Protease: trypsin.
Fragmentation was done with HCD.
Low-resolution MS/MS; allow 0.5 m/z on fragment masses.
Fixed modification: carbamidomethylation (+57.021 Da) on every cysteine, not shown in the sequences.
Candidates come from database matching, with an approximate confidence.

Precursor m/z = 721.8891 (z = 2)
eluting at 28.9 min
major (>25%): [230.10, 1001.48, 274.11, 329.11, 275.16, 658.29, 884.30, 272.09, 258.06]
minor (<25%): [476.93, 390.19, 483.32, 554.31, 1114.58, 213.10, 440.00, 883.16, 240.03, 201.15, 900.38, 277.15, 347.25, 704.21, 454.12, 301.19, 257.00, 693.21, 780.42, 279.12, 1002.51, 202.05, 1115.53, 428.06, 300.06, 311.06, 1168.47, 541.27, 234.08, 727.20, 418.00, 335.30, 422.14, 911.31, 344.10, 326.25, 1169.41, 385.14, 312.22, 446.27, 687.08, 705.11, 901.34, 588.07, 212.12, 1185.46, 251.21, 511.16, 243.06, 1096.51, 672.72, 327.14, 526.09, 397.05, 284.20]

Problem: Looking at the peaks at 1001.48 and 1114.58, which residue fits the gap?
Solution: The residue mass of leucine or isoleucine (L/I) is 113.08, which matches the gap of 113.10.

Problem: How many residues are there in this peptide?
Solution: Peptide length = 13 residues.

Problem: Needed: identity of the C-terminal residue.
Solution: K = lysine.

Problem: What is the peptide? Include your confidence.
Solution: DNVLTVARPSDQK
Match confidence: strong
Next best: none found

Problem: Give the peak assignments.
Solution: 275.16 -> y2, 390.19 -> y3, 900.38 -> y8, 1001.48 -> y9, 1114.58 -> y10, 230.10 -> b2, 329.11 -> b3, 1168.47 -> b11, 1096.51 -> y10-18, 212.12 -> b2-18, 213.10 -> b2-17, 311.06 -> b3-18, 526.09 -> b5-17, 301.19 -> a3, 901.34 -> y8+i, 1002.51 -> y9+i, 1115.53 -> y10+i, 1169.41 -> b11+i

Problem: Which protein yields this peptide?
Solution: Large ribosomal subunit protein uL6 (rplF, P46898), residues 48 to 60.